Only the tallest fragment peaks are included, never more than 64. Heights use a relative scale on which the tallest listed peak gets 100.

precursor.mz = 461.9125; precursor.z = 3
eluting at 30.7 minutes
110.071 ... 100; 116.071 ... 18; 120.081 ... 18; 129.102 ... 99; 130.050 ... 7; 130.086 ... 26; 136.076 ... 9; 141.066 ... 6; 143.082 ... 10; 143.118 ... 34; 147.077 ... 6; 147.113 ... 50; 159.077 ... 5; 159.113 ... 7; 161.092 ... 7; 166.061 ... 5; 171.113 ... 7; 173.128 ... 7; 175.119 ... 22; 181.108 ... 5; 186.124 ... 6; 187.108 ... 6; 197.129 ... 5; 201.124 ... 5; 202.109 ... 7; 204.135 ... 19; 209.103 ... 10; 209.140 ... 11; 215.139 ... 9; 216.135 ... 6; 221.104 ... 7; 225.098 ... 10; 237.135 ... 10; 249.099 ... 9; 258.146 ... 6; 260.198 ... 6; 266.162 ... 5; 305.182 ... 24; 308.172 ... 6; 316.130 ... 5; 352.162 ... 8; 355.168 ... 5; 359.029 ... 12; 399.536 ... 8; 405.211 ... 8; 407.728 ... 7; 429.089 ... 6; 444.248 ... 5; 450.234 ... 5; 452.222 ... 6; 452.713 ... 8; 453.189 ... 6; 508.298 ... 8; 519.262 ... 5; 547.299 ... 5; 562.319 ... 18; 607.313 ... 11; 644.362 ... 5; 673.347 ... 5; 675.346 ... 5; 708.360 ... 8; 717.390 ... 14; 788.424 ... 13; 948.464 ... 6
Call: GLHKEEQGSITGK, almost certain, 99%
PTMs: none
Chemical formula: C58H98N18O21
Theoretical neutral mass: 1382.7154 Da
Precursor mass error: +0.2 ppm
Cleavages seen: 7 of 12
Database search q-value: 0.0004
Neutral mass: 1382.716 Da
Termini: one end was not made by the enzyme
Order not shown by the fragments: G1-L2, E5-Q7, G8-I10
Peak annotations:
mz,ion
110.071,imm(H)
129.102,y1-H2O
147.113,y1
143.118,a2
130.086,y1-NH3
305.182,y3
204.135,y2
562.319,y6
607.313,y11++
405.211,y11+++
171.113,b2
187.108,y2-NH3
258.146,int GSI
308.172,b3
186.124,y2-H2O
948.464,y9
201.124,y4-NH3++
673.347,y7-NH3
547.299,b5-H2O

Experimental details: Digestion protease: trypsin. The fragmentation method was HCD, and the measurements were made on Orbitrap Exploris 480.